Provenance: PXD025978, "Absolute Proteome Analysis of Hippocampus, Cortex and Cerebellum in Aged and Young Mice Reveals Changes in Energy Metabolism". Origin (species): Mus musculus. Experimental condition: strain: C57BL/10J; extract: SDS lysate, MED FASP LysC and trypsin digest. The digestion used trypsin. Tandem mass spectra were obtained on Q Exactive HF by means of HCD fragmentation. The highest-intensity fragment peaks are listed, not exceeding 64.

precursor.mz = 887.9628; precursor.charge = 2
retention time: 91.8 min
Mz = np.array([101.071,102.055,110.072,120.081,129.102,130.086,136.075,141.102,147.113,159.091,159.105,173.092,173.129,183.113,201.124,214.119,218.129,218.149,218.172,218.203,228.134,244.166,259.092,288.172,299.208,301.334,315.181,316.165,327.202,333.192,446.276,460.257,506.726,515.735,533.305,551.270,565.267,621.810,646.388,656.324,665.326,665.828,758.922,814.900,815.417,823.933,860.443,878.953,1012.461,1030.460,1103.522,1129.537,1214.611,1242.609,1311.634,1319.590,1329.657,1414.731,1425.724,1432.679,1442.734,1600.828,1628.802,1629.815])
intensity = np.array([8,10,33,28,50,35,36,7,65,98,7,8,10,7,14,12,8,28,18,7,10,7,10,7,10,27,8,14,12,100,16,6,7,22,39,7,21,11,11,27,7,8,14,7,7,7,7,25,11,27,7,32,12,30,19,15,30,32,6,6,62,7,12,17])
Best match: EEVAARMNEVISLWK (prob. 99%)
Mods: none | Chemical formula: C78H127N21O24S | Precursor mass error: +1.5 ppm | Share of listed intensity explained: 73% | Source protein: Spectrin alpha chain, non-erythrocytic 1 (Sptan1, P16546) | Position in protein: 647-661 | Organism: Mus musculus | Observed mass: 1773.911 Da
Peak identities: 333.192: y(2) | 159.091: imm. W | 147.113: y(1) | 1442.734: b(13) | 129.102: y(1)-H2O | 533.305: y(4) | 130.086: y(1)-NH3 | 1129.537: b(10) | 1414.731: a(13) | 1329.657: b(12) | 1242.609: b(11) | 1030.460: b(9) | 656.324: b(6) | 878.953: precursor-H2O++ | 515.735: b(9)++ | 565.267: b(10)++ | 1311.634: b(12)-H2O | 1629.815: b(14) isotope | 446.276: y(3) | 201.124: internal IS | 758.922: y(13)++ | 316.165: y(2)-NH3 | 1214.611: a(11) | 1628.802: b(14) | 1012.461: b(9)-H2O | 621.810: b(11)++ | 646.388: y(5) | 102.055: a(1) | 259.092: b(2) | 173.129: internal IS-CO | 315.181: y(2)-H2O | 665.828: b(12)++ isotope | 506.726: b(9)-H2O++ | 814.900: b(14)++ | 665.326: b(12)++ | 183.113: internal IS-H2O | 1425.724: b(13)-NH3